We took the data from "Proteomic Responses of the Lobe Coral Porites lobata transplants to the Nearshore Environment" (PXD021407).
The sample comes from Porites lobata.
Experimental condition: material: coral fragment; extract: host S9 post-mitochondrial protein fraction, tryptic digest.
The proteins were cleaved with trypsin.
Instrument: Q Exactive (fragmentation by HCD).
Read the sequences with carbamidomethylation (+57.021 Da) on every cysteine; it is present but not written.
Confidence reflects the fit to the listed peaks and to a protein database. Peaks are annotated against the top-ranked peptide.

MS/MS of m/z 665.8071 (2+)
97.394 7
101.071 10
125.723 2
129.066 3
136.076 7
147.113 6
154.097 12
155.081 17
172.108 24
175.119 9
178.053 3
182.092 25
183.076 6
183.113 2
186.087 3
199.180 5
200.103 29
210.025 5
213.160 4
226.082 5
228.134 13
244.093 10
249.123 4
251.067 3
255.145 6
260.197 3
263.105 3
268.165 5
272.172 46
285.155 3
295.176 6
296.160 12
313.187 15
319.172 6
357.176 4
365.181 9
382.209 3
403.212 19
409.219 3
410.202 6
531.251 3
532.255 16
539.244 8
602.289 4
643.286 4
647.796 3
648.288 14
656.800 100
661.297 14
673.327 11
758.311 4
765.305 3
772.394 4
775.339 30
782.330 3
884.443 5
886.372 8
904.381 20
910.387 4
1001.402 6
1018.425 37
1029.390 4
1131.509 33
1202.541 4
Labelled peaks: y1 = 175.119; y2 = 272.172; y3 = 403.212; y4 = 532.255; y5 = 661.297; y6 = 775.339; y7 = 904.381; y8 = 1018.425; y9 = 1131.509; y10 = 1202.541; b2 = 200.103; b3 = 313.187; y2-NH3 = 255.145; y5-H2O = 643.286; y6-NH3 = 758.311; y7-H2O = 886.372; y8-NH3 = 1001.402; b2-H2O = 182.092; b2-NH3 = 183.076; b3-H2O = 295.176; b3-NH3 = 296.160; b4-H2O = 409.219; b4-NH3 = 410.202; b5-NH3 = 539.244; b7-NH3 = 782.330; b8-H2O = 910.387; a1 = 101.071; a2 = 172.108; prec-H2O²⁺ = 656.800; int(NE-H2O) = 226.082; int(LN) = 228.134; int(NE) = 244.093; int(LNE) = 357.176
Proposed sequence: QALNENEEMPR (99%)
Modifications: none | Molecular formula: C53H87N17O21S | Bonds covered: 10 of 10 | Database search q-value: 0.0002 | Source protein: EF-hand domain-containing protein (PLOB_00039665, A0ABN8MZT0) | Position in protein: 15-25 | Organism: Porites lobata | Precursor neutral mass: 1329.600 Da | Order not fixed by the main ion series: none